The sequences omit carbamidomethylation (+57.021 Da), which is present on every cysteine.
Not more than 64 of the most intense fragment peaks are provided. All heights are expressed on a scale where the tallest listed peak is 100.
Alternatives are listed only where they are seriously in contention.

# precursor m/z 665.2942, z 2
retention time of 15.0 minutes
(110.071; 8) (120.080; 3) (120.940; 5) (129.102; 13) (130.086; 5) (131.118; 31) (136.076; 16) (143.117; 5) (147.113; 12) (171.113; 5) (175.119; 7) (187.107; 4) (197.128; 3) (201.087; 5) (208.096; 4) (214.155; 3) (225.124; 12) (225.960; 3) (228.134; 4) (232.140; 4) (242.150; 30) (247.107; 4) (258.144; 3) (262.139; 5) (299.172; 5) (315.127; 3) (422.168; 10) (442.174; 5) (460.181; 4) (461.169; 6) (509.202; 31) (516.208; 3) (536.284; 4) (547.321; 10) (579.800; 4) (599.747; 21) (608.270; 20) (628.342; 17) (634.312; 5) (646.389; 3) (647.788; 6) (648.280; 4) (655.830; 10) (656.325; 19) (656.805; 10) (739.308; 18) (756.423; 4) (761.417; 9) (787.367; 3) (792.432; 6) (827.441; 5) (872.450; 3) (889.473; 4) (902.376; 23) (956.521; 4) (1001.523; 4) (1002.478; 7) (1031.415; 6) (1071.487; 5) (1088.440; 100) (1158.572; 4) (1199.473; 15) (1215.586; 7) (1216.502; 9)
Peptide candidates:
* IQGEYMVSCDK (confidence 99%)
Molecular formula: C55H88N14O20S2 | Calculated mass: 1328.5741 Da | Bond coverage: 10 of 10 | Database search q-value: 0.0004 | Order not shown by the fragments: none
Peak identities:
ion	m/z
y_1	147.113
y_2	262.139
y_3	422.168
y_4	509.202
y_5	608.270
y_6	739.308
y_7	902.376
y_8	1031.415
y_8(2+)	516.208
y_9	1088.440
y_10	1216.502
b_2	242.150
b_3	299.172
y_1-H2O	129.102
y_1-NH3	130.086
y_10-NH3	1199.473
y_10-H2O(2+)	599.747
b_2-NH3	225.124
a_2	214.155
internal VS	187.107
internal QGE	315.127
immonium Y	136.076

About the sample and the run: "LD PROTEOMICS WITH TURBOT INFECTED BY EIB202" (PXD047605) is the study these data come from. The sample comes from Scophthalmus maximus. The proteins were cleaved with trypsin. Which instrument and fragmentation? Q Exactive HF and HCD.